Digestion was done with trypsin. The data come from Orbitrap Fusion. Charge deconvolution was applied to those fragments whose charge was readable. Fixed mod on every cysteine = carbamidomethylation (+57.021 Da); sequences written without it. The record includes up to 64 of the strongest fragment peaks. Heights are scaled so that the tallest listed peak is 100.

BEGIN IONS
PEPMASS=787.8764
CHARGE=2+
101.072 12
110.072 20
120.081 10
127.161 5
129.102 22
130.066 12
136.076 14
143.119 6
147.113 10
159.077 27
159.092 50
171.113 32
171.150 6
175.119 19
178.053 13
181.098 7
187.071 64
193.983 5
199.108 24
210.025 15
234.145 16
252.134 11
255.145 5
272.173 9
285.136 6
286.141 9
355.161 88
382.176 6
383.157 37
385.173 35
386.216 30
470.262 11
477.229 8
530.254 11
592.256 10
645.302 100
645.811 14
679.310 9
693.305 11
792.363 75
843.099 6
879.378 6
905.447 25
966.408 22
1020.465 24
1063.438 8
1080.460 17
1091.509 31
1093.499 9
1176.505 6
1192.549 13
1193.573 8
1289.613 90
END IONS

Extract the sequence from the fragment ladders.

The precursor is at m/z 787.8764, its charge is 2+, and its neutral mass is 1573.738 Da.

y series, C-terminal end first, starting from the mass of water plus a proton (19.018):
y1 175.119: +156.101 = R
y2 272.173: +97.054 = P
y3 386.216: +114.043 = N
y 645.302: +259.086 = a gap (could be C(+57.02) + V, or M + Q, in either order)
y 792.363: +147.061 = F
y 905.447: +113.084 = L/I
y 1020.465: +115.018 = D
y 1091.509: +71.044 = A
y 1192.549: +101.040 = T
y 1289.613: +97.064 = P
Taking the last y ion from MH+ leaves 285.13 = a gap (could be E + R, or V + W, in either order)

b series read N-terminus first; origin at a proton (1.007):
b 187.071: +186.064 = a gap (could be W, or A + D, or E + G, in either order)
b 286.141: +99.070 = V

The steps fix [gap 186.064]VPTADLF[gap 259.086]NPR, where a mass stands for residues that they leave open. L is written for L/I.

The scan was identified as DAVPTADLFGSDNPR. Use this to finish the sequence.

DA accounts for the 186.064 gap (calc. 186.064).
GSD accounts for the 259.086 gap (calc. 259.080).
The whole peptide comes to 1573.737 Da, against 1573.738 measured.

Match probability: 99%
Ions assigned: 120.081 -> Imm-F, 143.119 -> AV-CO internal, 159.077 -> a2, 171.113 -> AV internal, 175.119 -> y1, 181.098 -> PT-H2O internal, 187.071 -> b2, 199.108 -> PT internal, 255.145 -> y2-NH3, 272.173 -> y2, 286.141 -> b3, 385.173 -> PTAD internal, 386.216 -> y3, 645.302 -> y6, 792.363 -> y7, 905.447 -> y8, 1020.465 -> y9, 1091.509 -> y10, 1192.549 -> y11, 1289.613 -> y12